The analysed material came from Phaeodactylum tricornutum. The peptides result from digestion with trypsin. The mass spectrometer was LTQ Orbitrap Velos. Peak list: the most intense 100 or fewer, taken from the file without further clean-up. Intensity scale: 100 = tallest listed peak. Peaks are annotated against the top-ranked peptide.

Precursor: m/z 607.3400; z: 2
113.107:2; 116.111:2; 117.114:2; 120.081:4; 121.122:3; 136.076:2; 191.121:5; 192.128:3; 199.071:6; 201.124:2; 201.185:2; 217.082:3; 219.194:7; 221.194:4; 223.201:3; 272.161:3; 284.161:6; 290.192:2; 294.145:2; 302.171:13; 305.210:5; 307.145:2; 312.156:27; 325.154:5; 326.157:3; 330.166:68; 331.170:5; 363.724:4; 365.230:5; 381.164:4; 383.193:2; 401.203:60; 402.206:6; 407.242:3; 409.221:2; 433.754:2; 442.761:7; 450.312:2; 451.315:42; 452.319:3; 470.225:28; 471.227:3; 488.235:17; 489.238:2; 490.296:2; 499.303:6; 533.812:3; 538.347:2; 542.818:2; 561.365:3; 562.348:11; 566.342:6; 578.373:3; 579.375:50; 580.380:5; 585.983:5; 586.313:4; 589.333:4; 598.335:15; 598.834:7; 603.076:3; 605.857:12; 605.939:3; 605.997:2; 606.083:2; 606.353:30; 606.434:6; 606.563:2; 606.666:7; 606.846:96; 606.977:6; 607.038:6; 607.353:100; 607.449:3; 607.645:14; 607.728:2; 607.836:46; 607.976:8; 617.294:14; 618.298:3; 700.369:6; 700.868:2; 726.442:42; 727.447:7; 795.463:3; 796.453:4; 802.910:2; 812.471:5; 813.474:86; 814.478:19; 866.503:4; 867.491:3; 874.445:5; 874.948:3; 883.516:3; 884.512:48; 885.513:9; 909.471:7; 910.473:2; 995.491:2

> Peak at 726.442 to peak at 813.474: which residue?
Observed 87.032, residue mass 87.032, matched to serine (S).

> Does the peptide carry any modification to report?
Yes. Reportable: acetylation on the N-terminus and an iTRAQ 8-plex tag on K8.

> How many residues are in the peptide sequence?
8 amino acid residues.

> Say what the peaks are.
451.315 -> y1, 579.375 -> y2, 726.442 -> y3, 813.474 -> y4, 407.242 -> y4++, 884.512 -> y5, 442.761 -> y5++, 499.303 -> y6++, 542.818 -> y7++, 217.082 -> b2, 330.166 -> b3, 401.203 -> b4, 488.235 -> b5, 561.365 -> y2-H2O, 562.348 -> y2-NH3, 795.463 -> y4-H2O, 796.453 -> y4-NH3, 866.503 -> y5-H2O, 867.491 -> y5-NH3, 433.754 -> y5-H2O++, 490.296 -> y6-H2O++, 533.812 -> y7-H2O++, 199.071 -> b2-H2O, 312.156 -> b3-H2O, 383.193 -> b4-H2O, 470.225 -> b5-H2O, 617.294 -> b6-H2O, 302.171 -> a3, 598.335 -> parent-H2O++, 201.124 -> internal SL, 272.161 -> internal SLA, 305.210 -> whole tag, 113.107 -> reporter ion, 116.111 -> reporter ion, 117.114 -> reporter ion, 121.122 -> reporter ion, 331.170 -> b3 13C, 402.206 -> b4 13C, 452.319 -> y1 13C, 471.227 -> b5-H2O 13C, 489.238 -> b5 13C, 580.380 -> y2 13C, 598.834 -> parent-H2O++ 13C, 618.298 -> b6-H2O 13C, 727.447 -> y3 13C, 814.478 -> y4 13C, 885.513 -> y5 13C

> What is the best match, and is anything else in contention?
#1 [+42.0106]-SSLASFQK[+304.2054]	99%

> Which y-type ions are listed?
y1, y2, y3, y4, y5, y6 and y7.

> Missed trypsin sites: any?
Zero.